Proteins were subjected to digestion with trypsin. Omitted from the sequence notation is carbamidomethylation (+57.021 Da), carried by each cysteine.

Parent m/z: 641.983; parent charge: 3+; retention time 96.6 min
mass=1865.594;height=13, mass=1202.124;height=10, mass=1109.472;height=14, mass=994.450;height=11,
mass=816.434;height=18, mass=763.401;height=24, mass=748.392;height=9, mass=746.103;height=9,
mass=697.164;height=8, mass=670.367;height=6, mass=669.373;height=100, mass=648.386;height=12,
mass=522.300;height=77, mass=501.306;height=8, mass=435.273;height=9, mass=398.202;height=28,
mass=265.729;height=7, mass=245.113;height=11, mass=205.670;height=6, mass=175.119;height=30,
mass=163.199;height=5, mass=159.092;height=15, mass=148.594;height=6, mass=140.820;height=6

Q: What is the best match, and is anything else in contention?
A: KLFETEMDNFFSLFR - 99%

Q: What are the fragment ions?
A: 175.119 -> y1, 435.273 -> y3, 522.300 -> y4, 669.373 -> y5, 748.392 -> b6, 816.434 -> y6, 994.450 -> b8